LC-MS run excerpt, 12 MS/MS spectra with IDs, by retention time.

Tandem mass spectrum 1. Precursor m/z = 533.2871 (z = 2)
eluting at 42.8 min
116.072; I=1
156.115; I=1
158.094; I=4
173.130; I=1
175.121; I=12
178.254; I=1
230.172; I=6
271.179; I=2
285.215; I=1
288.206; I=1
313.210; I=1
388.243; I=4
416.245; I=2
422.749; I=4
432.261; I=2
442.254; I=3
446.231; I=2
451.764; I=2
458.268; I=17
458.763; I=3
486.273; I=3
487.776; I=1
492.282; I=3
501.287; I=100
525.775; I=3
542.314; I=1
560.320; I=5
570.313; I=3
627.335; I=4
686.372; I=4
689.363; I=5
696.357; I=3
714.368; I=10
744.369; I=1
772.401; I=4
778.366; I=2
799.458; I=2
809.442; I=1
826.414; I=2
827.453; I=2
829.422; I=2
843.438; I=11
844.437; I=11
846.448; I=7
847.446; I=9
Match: (tmt)-M(ox)EQGSLR
ID confidence: 0.90
Formula: C40[13C]4H77N12[15N]O15S
Explained intensity: 60%
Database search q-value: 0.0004
Species: Desulfitobacterium hafniense
Residues whose order the peaks leave open: G4-S5
Peak identities: 158.094 = y1-17; 175.121 = y1; 230.172 = whole tag; 271.179 = y2-17; 288.206 = y2; 432.261 = y4; 442.254 = b2-64; 501.287 = precursor-64^2+; 542.314 = y5-18; 560.320 = y5; 570.313 = b3-64; 627.335 = b4-64; 689.363 = y6; 714.368 = b5-64; 778.366 = b5; 827.453 = b6-64

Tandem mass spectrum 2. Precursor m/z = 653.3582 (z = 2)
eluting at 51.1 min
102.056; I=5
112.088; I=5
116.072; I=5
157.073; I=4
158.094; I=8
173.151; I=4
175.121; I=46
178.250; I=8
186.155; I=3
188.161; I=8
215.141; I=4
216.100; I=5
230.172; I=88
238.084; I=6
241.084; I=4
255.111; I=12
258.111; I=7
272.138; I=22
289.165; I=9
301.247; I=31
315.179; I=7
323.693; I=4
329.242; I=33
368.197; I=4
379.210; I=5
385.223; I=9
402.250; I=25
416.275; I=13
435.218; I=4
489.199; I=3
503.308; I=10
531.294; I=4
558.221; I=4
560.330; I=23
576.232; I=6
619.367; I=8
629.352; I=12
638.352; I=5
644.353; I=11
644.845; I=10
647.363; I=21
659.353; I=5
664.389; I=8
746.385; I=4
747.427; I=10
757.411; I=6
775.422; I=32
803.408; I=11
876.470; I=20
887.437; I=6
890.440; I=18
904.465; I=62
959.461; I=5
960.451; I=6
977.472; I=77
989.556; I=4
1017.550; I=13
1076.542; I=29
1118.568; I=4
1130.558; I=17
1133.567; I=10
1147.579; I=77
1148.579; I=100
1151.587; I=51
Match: (tmt)-VSSGSQELNR
ID confidence: 0.99
Formula: C50[13C]4H93N16[15N]O20
Explained intensity: 63%
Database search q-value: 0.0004
Species: Desulfitobacterium hafniense
Residues whose order the peaks leave open: none
Peak identities: 102.056 = immonium E; 112.088 = immonium R-17; 158.094 = y1-17; 175.121 = y1; 216.100 = int. SQ; 230.172 = whole tag; 258.111 = int. QE; 272.138 = y2-17; 289.165 = y2; 301.247 = a1; 329.242 = b1; 385.223 = y3-17; 402.250 = y3; 416.275 = b2; 503.308 = b3; 531.294 = y4; 560.330 = b4; 619.367 = a5; 629.352 = b5-18; 644.353 = precursor-18^2+; 644.845 = precursor-17^2+; 647.363 = b5; 659.353 = y5; 746.385 = y6; 747.427 = a6; 757.411 = b6-18; 775.422 = b6; 803.408 = y7; 876.470 = a7; 887.437 = b7-17; 890.440 = y8; 904.465 = b7; 959.461 = y9-18; 960.451 = y9-17; 977.472 = y9; 989.556 = a8; 1017.550 = b8

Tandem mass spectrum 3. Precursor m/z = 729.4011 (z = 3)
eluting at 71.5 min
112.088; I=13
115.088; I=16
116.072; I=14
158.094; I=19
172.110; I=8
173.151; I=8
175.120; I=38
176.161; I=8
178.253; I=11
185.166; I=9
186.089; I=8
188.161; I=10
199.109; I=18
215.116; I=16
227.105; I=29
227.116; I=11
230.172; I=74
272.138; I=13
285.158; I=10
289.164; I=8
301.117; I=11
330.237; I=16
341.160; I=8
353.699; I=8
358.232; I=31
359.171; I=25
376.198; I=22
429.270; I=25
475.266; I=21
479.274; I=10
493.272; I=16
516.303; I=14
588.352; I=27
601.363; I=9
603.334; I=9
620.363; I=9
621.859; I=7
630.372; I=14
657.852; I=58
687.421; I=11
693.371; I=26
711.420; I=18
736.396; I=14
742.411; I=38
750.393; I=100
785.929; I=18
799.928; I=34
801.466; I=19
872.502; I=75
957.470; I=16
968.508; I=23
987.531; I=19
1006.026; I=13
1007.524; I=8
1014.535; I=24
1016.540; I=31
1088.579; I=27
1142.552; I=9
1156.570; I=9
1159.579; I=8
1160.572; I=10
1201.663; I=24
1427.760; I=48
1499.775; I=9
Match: (tmt)-QASSRPELTDANVIVSGGR
ID confidence: 0.99
Formula: C88[13C]4H157N28[15N]O32
Explained intensity: 74%
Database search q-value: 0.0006
Species: Desulfitobacterium hafniense
Residues whose order the peaks leave open: P6-E7
Peak identities: 112.088 = immonium R-17; 158.094 = y1-17; 175.120 = y1; 186.089 = int. AN; 199.109 = int. PE-28; 215.116 = y2-17; 227.105 = int. PE; 230.172 = whole tag; 272.138 = y3-17; 285.158 = int. ANV; 289.164 = y3; 301.117 = int. DAN; 330.237 = a1; 358.232 = b1; 359.171 = y4-17; 376.198 = y4; 429.270 = b2; 475.266 = y5; 493.272 = b7^2+; 516.303 = b3; 588.352 = y6; 603.334 = b4; 657.852 = b10^2+; 687.421 = y7; 693.371 = b11^2+; 742.411 = b5-17; 750.393 = b12^2+; 799.928 = b13^2+; 801.466 = y8; 872.502 = y9; 968.508 = b7-17; 987.531 = y10; 1088.579 = y11; 1201.663 = y12; 1427.760 = y14; 1499.775 = b12

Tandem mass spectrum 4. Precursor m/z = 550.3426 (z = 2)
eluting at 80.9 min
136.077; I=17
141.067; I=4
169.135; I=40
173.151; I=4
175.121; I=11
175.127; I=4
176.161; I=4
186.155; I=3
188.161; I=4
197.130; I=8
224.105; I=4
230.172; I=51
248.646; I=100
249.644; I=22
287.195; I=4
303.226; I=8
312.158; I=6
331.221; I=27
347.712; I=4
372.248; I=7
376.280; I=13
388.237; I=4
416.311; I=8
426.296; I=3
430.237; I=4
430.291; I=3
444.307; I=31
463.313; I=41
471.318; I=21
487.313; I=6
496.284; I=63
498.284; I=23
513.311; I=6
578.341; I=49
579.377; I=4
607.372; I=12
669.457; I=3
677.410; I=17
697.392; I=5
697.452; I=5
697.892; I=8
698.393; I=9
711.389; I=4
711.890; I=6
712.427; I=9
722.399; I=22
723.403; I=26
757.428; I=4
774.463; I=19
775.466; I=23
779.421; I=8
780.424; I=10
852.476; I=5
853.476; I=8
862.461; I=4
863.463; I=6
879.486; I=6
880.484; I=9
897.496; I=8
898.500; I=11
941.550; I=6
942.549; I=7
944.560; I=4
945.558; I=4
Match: (tmt)-ISGPLLDR
ID confidence: 0.90
Formula: C46[13C]4H87N12[15N]O14
Explained intensity: 10%
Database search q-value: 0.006
Species: Desulfitobacterium hafniense
Residues whose order the peaks leave open: P4-L5, L6-D7
Peak identities: 175.121 = y1; 230.172 = whole tag; 430.291 = b2; 487.313 = b3; 669.457 = a5; 697.452 = b5; 757.428 = y7

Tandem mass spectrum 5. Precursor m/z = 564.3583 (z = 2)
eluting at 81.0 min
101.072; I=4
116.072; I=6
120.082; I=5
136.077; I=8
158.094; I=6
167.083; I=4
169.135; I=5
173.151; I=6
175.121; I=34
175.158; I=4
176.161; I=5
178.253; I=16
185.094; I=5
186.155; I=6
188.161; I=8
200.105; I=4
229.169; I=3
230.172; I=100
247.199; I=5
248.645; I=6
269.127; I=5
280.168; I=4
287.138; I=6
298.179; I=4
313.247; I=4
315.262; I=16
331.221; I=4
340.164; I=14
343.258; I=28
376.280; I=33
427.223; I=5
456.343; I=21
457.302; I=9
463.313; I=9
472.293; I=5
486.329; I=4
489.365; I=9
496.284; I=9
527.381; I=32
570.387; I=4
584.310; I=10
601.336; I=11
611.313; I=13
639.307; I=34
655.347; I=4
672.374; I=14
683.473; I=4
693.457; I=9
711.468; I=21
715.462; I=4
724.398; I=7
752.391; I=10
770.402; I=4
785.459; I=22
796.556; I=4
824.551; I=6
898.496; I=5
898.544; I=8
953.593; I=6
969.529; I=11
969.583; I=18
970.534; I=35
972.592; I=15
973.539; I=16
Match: (tmt)-LIAPSIER
ID confidence: 0.99
Formula: C48[13C]4H91N12[15N]O14
Explained intensity: 49%
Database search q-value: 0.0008
Species: Desulfitobacterium hafniense
Residues whose order the peaks leave open: P4-S5
Peak identities: 158.094 = y1-17; 175.121 = y1; 230.172 = whole tag; 280.168 = int. PSI-18; 287.138 = y2-17; 298.179 = int. PSI; 315.262 = a1; 343.258 = b1; 427.223 = int. PSIE; 456.343 = b2; 527.381 = b3; 584.310 = y5-17; 601.336 = y5; 655.347 = y6-17; 672.374 = y6; 683.473 = a5; 693.457 = b5-18; 711.468 = b5; 785.459 = y7; 796.556 = a6; 824.551 = b6; 953.593 = b7

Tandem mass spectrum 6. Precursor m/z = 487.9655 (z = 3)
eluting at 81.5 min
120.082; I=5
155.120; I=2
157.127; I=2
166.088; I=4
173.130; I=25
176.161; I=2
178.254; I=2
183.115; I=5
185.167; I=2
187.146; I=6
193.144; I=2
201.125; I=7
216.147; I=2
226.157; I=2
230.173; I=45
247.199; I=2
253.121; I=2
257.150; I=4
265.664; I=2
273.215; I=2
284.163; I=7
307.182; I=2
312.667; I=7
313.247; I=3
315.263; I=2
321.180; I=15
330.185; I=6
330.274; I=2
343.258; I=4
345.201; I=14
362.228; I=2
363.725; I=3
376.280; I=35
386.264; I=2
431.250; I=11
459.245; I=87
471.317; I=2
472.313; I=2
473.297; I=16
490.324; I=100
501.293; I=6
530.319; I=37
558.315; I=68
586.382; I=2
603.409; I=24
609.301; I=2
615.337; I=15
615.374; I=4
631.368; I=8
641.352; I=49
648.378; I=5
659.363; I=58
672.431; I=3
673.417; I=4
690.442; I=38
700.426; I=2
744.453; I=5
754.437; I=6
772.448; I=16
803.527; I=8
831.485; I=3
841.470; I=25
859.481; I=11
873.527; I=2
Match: (tmt)-DNVTLSLNK(tmt)
ID confidence: 0.99
Formula: C58[13C]8H114N14[15N]2O20
Explained intensity: 84%
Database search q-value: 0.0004
Species: Desulfitobacterium hafniense
Residues whose order the peaks leave open: none
Peak identities: 173.130 = int. VT-28; 183.115 = int. VT-18; 201.125 = int. VT; 230.173 = whole tag; 345.201 = b1; 376.280 = y1; 431.250 = a2; 459.245 = b2; 472.313 = y2-18; 473.297 = y2-17; 490.324 = y2; 530.319 = a3; 558.315 = b3; 586.382 = y3-17; 603.409 = y3; 631.368 = a4; 641.352 = b4-18; 659.363 = b4; 672.431 = y4-18; 673.417 = y4-17; 690.442 = y4; 744.453 = a5; 754.437 = b5-18; 772.448 = b5; 803.527 = y5; 831.485 = a6; 841.470 = b6-18; 859.481 = b6

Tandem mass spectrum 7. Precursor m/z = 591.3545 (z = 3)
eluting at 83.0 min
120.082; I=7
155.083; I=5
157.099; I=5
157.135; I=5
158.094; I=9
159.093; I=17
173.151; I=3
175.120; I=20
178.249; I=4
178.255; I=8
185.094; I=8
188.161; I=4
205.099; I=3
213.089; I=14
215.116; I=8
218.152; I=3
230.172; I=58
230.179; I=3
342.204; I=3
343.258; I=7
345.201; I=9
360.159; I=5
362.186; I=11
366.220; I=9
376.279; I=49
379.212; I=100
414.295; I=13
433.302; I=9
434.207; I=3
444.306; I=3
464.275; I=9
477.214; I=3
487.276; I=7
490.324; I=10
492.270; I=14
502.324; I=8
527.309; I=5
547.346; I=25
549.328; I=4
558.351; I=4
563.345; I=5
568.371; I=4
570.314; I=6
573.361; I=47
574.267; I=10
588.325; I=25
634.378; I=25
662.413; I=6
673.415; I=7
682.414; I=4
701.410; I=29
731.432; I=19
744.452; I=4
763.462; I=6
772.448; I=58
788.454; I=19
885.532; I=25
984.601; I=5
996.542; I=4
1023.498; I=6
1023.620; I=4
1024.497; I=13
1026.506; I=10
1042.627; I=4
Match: (tmt)-AGETIALVGPSGGGK(tmt)
ID confidence: 0.99
Formula: C72[13C]8H136N18[15N]2O24
Explained intensity: 47%
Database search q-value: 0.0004
Species: Desulfitobacterium hafniense
Residues whose order the peaks leave open: A1-E3
Peak identities: 230.172 = whole tag; 366.220 = y6^2+; 376.279 = y1; 433.302 = y2; 487.276 = b3; 490.324 = y3; 547.346 = y4; 570.314 = b4-18; 588.325 = b4; 634.378 = y5; 673.415 = a5; 701.410 = b5; 731.432 = y6; 744.452 = a6; 772.448 = b6; 788.454 = y7; 885.532 = b7; 984.601 = b8; 1023.620 = b9-18

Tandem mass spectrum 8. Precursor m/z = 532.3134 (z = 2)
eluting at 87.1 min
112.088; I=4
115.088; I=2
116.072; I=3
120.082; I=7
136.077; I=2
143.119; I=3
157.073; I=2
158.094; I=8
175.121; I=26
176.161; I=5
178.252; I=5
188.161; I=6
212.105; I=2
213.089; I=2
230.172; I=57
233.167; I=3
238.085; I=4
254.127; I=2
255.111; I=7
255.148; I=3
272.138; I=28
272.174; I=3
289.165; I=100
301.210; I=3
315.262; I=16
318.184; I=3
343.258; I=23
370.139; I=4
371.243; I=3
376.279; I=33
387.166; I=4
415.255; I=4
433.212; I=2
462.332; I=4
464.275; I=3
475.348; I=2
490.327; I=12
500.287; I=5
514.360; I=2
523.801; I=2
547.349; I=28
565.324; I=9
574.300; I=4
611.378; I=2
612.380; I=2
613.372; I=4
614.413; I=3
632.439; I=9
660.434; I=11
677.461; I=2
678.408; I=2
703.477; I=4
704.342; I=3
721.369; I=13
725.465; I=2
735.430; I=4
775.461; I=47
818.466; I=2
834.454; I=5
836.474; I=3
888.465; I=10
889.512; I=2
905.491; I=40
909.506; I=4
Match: (tmt)-LFGLDNR
ID confidence: 0.99
Formula: C45[13C]4H79N12[15N]O13
Explained intensity: 66%
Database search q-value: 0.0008
Species: Desulfitobacterium hafniense
Residues whose order the peaks leave open: none
Peak identities: 112.088 = immonium R-17; 120.082 = immonium F; 158.094 = y1-17; 175.121 = y1; 230.172 = whole tag; 272.138 = y2-17; 289.165 = y2; 315.262 = a1; 318.184 = int. FGL; 343.258 = b1; 387.166 = y3-17; 433.212 = int. FGLD; 462.332 = a2; 490.327 = b2; 523.801 = precursor-17^2+; 547.349 = b3; 574.300 = y5; 632.439 = a4; 660.434 = b4; 704.342 = y6-17; 721.369 = y6; 775.461 = b5; 889.512 = b6

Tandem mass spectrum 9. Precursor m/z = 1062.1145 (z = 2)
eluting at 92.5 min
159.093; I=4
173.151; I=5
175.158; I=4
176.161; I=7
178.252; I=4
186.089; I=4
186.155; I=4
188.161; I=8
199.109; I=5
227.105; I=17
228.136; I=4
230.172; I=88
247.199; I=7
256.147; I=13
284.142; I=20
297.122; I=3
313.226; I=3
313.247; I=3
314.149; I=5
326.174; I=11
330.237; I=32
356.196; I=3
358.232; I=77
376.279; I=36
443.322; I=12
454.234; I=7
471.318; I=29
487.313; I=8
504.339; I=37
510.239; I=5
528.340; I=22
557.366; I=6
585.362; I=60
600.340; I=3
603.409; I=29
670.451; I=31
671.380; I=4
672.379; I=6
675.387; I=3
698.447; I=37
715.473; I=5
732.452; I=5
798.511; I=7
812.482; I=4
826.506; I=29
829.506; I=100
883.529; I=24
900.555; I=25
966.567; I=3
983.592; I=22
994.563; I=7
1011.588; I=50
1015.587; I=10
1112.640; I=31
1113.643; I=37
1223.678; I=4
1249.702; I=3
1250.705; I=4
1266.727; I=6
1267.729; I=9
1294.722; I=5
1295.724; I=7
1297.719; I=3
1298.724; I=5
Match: (tmt)-QLGGIQGQPWPEVQK(tmt)
ID confidence: 0.99
Formula: C91[13C]8H157N23[15N]2O26
Explained intensity: 90%
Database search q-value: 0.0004
Species: Desulfitobacterium hafniense
Residues whose order the peaks leave open: none
Peak identities: 159.093 = immonium W; 186.089 = int. QG; 199.109 = int. PE-28; 227.105 = int. PE; 228.136 = int. VQ; 230.172 = whole tag; 256.147 = int. PW-28; 284.142 = int. PW; 314.149 = int. QGQ; 326.174 = int. PEV; 330.237 = a1; 356.196 = int. GGIQ; 358.232 = b1; 376.279 = y1; 443.322 = a2; 454.234 = int. PEVQ; 471.318 = b2; 487.313 = y2-17; 504.339 = y2; 510.239 = int. PWPE; 528.340 = b3; 557.366 = a4; 585.362 = b4; 603.409 = y3; 670.451 = a5; 698.447 = b5; 732.452 = y4; 798.511 = a6; 812.482 = y5-17; 826.506 = b6; 829.506 = y5; 883.529 = b7; 983.592 = a8; 994.563 = b8-17; 1011.588 = b8; 1015.587 = y6; 1112.640 = y7; 1113.643 = y7 isotope; 1223.678 = y8-17; 1266.727 = a10; 1267.729 = a10 isotope; 1294.722 = b10; 1295.724 = b10 isotope; 1297.719 = y9

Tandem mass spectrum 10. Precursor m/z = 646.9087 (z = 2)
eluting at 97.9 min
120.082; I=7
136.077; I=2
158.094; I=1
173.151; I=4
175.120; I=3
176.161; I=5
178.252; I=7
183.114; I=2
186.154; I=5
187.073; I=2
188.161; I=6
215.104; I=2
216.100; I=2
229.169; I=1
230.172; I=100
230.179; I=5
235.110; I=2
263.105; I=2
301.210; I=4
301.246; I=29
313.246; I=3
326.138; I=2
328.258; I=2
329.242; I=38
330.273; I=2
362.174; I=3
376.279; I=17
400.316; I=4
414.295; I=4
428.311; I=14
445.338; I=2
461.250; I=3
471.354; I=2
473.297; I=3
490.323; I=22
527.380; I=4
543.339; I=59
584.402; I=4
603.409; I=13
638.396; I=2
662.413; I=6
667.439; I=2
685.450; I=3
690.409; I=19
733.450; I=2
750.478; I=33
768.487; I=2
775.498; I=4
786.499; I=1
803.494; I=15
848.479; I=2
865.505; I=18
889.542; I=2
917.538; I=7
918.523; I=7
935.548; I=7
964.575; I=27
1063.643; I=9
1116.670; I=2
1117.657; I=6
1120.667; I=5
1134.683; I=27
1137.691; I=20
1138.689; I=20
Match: (tmt)-VVDFLNK(tmt)
ID confidence: 0.99
Formula: C55[13C]8H103N11[15N]2O15
Explained intensity: 71%
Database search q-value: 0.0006
Species: Desulfitobacterium hafniense
Residues whose order the peaks leave open: none
Peak identities: 120.082 = immonium F; 215.104 = int. VD; 230.172 = whole tag; 235.110 = int. DF-28; 263.105 = int. DF; 301.246 = a1; 329.242 = b1; 362.174 = int. VDF; 376.279 = y1; 400.316 = a2; 428.311 = b2; 473.297 = y2-17; 490.323 = y2; 543.339 = b3; 603.409 = y3; 638.396 = precursor-17^2+; 662.413 = a4; 690.409 = b4; 733.450 = y4-17; 750.478 = y4; 775.498 = a5; 803.494 = b5; 848.479 = y5-17; 865.505 = y5; 889.542 = a6; 917.538 = b6; 964.575 = y6

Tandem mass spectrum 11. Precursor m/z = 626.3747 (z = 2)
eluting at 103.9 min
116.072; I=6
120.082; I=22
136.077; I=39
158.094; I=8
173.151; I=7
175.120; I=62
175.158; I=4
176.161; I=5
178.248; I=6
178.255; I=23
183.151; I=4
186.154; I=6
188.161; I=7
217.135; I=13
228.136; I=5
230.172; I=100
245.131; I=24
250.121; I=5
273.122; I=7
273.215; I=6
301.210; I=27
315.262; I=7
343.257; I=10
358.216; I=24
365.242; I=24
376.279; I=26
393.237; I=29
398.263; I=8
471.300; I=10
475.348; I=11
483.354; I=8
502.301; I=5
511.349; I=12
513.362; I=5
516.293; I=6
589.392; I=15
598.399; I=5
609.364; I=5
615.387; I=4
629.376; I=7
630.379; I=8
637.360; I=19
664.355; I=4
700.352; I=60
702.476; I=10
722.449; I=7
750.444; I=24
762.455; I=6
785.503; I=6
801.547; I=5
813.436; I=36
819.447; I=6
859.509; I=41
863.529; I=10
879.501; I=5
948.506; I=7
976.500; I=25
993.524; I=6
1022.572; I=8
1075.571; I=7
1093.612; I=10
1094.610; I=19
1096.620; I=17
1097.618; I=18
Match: (tmt)-YPFLLVDR
ID confidence: 0.99
Formula: C58[13C]4H95N12[15N]O14
Explained intensity: 46%
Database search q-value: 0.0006
Species: Desulfitobacterium hafniense
Residues whose order the peaks leave open: V6-D7
Peak identities: 120.082 = immonium F; 136.077 = immonium Y; 158.094 = y1-17; 175.120 = y1; 230.172 = whole tag; 273.122 = y2-17; 358.216 = int. PFL; 365.242 = a1; 393.237 = b1; 471.300 = int. PFLL; 502.301 = y4; 609.364 = a3; 615.387 = y5; 637.360 = b3; 722.449 = a4; 750.444 = b4; 762.455 = y6; 859.509 = y7; 863.529 = b5

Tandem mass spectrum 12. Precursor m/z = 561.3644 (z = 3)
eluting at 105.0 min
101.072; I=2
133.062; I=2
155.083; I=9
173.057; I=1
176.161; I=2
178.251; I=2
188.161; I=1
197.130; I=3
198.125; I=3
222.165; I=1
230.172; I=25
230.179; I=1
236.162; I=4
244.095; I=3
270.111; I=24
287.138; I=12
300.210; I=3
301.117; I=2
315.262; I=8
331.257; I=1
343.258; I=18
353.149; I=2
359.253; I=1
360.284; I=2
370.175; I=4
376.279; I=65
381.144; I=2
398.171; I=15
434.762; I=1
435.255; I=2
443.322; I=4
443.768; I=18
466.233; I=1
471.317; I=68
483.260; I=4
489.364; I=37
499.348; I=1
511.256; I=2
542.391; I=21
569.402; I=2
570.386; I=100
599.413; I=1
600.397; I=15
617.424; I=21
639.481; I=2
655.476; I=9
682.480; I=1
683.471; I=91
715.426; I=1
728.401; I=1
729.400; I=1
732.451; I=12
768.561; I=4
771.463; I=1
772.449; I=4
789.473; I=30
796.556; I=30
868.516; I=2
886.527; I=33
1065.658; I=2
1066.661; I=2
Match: (tmt)-IQVLLPGDQLK(tmt)
ID confidence: 0.99
Formula: C72[13C]8H138N16[15N]2O20
Explained intensity: 92%
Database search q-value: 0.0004
Species: Desulfitobacterium hafniense
Residues whose order the peaks leave open: none
Peak identities: 101.072 = immonium Q; 155.083 = int. PG; 173.057 = int. GD; 230.172 = whole tag; 244.095 = int. DQ; 270.111 = int. PGD; 301.117 = int. GDQ; 315.262 = a1; 343.258 = b1; 359.253 = y1-17; 376.279 = y1; 398.171 = int. PGDQ; 434.762 = y6-18^2+; 435.255 = y6-17^2+; 443.322 = a2; 443.768 = y6^2+; 471.317 = b2; 489.364 = y2; 511.256 = int. PGDQL; 542.391 = a3; 570.386 = b3; 599.413 = y3-18; 600.397 = y3-17; 617.424 = y3; 655.476 = a4; 683.471 = b4; 715.426 = y4-17; 732.451 = y4; 768.561 = a5; 771.463 = y5-18; 772.449 = y5-17; 789.473 = y5; 796.556 = b5; 868.516 = y6-18; 886.527 = y6; 1065.658 = b8; 1066.661 = b8 isotope

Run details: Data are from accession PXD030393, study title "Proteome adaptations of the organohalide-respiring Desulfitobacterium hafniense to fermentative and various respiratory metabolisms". This one is from Desulfitobacterium hafniense DCB-2. Conditions of this sample: strain: DCB-2; material: cells; extract: OFF-Gel peptide fraction; fraction: 06. The proteins underwent trypsin digestion. These are HCD spectra acquired on Orbitrap Fusion Lumos.